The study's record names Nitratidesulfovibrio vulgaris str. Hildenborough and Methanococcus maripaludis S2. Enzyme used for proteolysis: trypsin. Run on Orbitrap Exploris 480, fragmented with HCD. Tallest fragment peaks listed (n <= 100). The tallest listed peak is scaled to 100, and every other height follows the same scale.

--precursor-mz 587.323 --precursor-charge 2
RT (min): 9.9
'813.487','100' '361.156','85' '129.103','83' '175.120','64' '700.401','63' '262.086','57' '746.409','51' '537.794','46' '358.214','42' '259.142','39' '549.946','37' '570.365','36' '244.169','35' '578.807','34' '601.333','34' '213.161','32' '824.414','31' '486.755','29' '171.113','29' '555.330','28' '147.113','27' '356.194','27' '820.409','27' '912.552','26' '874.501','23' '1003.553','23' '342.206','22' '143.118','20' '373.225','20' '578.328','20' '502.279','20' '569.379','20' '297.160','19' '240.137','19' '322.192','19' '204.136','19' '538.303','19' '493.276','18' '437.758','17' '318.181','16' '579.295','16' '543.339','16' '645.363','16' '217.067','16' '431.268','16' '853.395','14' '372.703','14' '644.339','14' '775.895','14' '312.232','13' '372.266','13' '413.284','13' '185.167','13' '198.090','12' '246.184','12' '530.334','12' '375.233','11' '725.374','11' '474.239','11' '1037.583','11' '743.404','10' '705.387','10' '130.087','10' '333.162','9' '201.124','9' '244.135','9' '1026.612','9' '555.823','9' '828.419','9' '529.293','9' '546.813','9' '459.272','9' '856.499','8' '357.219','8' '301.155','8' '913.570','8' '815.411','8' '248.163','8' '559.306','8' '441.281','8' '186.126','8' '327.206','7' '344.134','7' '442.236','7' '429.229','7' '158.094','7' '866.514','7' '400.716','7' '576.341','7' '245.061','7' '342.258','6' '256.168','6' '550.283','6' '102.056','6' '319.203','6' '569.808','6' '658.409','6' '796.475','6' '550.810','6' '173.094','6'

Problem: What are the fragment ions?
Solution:
129.10  y1-H2O
130.09  y1-NH3
147.11  y1
198.09  b2-CH4SO
244.17  y2
245.06  b2-NH3
262.09  b2
312.23  int VLV
327.21  int NVL
333.16  a3
361.16  b3
372.27  y3
474.24  b4
578.81  parent-NH3++
601.33  y5
700.40  y6
813.49  y7
912.55  y8

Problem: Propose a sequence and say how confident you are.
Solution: M[Oxidation]NVLVNDKPK (0.99)